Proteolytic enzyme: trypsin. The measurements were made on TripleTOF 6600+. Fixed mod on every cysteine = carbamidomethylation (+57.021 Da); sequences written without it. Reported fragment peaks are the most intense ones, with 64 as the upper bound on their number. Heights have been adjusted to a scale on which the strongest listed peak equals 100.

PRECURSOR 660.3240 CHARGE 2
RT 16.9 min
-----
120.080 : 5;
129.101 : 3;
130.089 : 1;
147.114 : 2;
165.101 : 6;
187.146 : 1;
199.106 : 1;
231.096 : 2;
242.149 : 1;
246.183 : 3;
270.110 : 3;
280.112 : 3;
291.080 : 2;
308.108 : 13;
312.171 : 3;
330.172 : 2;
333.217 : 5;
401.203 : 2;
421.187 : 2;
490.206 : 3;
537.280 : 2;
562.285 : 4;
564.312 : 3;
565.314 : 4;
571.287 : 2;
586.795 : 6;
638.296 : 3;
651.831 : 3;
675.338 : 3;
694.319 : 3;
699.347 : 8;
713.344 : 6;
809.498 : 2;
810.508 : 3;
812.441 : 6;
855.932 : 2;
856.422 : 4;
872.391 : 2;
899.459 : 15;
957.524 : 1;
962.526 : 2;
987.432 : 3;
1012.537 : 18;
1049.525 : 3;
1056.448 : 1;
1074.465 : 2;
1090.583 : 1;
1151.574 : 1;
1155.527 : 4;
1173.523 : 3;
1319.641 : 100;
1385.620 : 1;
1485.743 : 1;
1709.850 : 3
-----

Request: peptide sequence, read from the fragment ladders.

In neutral form, the 2+ precursor at m/z 660.3240 has a mass of 1318.633 Da.

y ladder as read from the C-terminus, with water plus a proton (19.018) as the base:
y1 147.114: +128.096 = K
y2 246.183: +99.069 = V
y3 333.217: +87.034 = S
y5 562.285: +229.068 = maybe D + N; order not shown
y6 699.347: +137.062 = H
y7 812.441: +113.094 = L/I
y8 899.459: +87.018 = S
y9 1012.537: +113.078 = L/I
Whole peptide (MH+) minus the last y ion: 307.10 = maybe C(+57.02) + F; order not shown

b ions in order from the N-terminus, measured from a proton (1.007):
b2 308.108: +307.101 = maybe C(+57.02) + F; order not shown
b3 421.187: +113.079 = L/I
b 987.432: +566.245 = an unassigned stretch
b 1074.465: +87.033 = S
b 1173.523: +99.058 = V
Gap between the last b ion and the whole peptide (MH+, less water): 128.11 = K

What the steps support is [307.101]LSLH[229.068]SVK; they leave the rest open. Read L as L or I.

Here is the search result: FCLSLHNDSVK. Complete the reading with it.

Gap 307.101 -> FC(cam) (307.099)
Gap 229.068 -> ND (229.070)
Whole peptide: calculated 1318.634 Da, measured 1318.633.

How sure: 0.99
Annotated peaks: 120.080 immonium F, 130.089 y1-NH3, 147.114 y1, 246.183 y2, 280.112 a2, 308.108 b2, 333.217 y3, 421.187 b3, 490.206 b4-H2O, 562.285 y5, 586.795 y10++, 699.347 y6, 812.441 y7, 899.459 y8, 987.432 b8, 1012.537 y9, 1056.448 b9-H2O, 1074.465 b9, 1155.527 b10-H2O, 1173.523 b10, 1319.641 p